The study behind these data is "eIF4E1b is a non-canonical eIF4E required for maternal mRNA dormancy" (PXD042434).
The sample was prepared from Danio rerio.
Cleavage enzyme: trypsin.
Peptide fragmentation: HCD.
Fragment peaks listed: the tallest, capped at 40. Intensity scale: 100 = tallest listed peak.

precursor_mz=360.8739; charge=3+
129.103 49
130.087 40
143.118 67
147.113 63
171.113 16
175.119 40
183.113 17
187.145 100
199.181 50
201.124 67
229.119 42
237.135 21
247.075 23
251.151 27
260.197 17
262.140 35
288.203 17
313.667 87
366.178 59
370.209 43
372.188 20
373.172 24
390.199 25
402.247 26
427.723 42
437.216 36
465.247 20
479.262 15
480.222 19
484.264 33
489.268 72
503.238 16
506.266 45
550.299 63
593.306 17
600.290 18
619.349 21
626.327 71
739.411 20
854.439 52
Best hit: IIDLHVQDK
Match confidence: 0.99
Mods: none | Theoretical neutral mass: 1079.5975 Da | Share of listed intensity explained: 65% | Cleavages seen: 8 of 8 | Precursor neutral mass: 1079.600 Da
Explained peaks:
129.103 49 y1-H2O
130.087 40 y1-NH3
143.118 67 unassigned
147.113 63 y1
171.113 16 unassigned
175.119 40 unassigned
183.113 17 unassigned
187.145 100 unassigned
199.181 50 a2
201.124 67 int ID-CO
229.119 42 int ID
237.135 21 int HV
247.075 23 unassigned
251.151 27 int LH
260.197 17 unassigned
262.140 35 y2
288.203 17 unassigned
313.667 87 y5++
366.178 59 int DLH
370.209 43 y6++
372.188 20 y3-H2O
373.172 24 y3-NH3
390.199 25 y3
402.247 26 unassigned
427.723 42 y7++
437.216 36 unassigned
465.247 20 int DLHV
479.262 15 int IDLH
480.222 19 int HVQD
484.264 33 y8++
489.268 72 y4
503.238 16 unassigned
506.266 45 unassigned
550.299 63 unassigned
593.306 17 unassigned
600.290 18 unassigned
619.349 21 unassigned
626.327 71 y5
739.411 20 y6
854.439 52 y7